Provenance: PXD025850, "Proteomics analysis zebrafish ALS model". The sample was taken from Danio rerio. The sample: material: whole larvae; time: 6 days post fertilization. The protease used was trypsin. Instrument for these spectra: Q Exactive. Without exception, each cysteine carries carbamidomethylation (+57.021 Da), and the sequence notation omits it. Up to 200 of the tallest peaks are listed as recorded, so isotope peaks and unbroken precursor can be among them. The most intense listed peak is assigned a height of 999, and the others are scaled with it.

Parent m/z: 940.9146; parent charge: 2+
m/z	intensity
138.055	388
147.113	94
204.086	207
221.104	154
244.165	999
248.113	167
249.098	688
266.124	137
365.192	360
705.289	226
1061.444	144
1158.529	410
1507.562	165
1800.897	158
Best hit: QHVENDPGSNEDSDIPK
Probability correct: 90%
Mods: none
Protein match: Thioredoxin-like 1 (txnl1, F6NTA0)
Protein positions: 105-121
Peak assignments: 147.113 = y1 | 244.165 = y2 | 248.113 = b2-H2O | 249.098 = b2-NH3 | 266.124 = b2 | 365.192 = b3 | 705.289 = b13²⁺ | 1158.529 = y11 | 1507.562 = b14-NH3